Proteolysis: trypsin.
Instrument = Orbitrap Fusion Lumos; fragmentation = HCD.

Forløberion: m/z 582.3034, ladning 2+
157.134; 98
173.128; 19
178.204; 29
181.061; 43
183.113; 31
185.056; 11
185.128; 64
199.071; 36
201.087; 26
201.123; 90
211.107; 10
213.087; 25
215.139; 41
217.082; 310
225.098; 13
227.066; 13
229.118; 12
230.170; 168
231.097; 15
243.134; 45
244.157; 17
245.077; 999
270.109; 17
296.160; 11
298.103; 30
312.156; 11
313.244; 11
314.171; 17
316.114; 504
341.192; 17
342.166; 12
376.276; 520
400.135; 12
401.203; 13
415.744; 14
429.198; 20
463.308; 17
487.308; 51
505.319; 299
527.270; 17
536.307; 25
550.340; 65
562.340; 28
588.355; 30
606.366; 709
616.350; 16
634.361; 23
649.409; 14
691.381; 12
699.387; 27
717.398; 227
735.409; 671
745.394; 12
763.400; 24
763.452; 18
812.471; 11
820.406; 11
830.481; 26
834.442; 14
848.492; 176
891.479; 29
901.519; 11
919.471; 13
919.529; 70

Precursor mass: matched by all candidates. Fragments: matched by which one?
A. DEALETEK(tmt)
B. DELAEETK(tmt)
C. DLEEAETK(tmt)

Option A. Looking at matched b and y ions, we get 9 for A, 6 for B and 3 for C.

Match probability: 0.99
Fragment annotation: y1 = 376.28, y2 = 505.32, y3 = 606.37, y4 = 735.41, y5 = 848.49, y6 = 919.53, b2 = 245.08, b3 = 316.11, b4 = 429.20, y2-H2O = 487.31, y3-H2O = 588.36, y4-H2O = 717.40, y5-H2O = 830.48, y5-H2O++ = 415.74, y6-H2O = 901.52, b2-H2O = 227.07, b3-H2O = 298.10, a2 = 217.08, a4 = 401.20, int(AL-CO) = 157.13, int(AL) = 185.13, int(EA) = 201.09, int(ET-H2O) = 213.09, int(LE-CO) = 215.14, int(ET) = 231.10, int(LE) = 243.13, int(EAL-H2O) = 296.16, int(EAL) = 314.17, tag ion = 230.17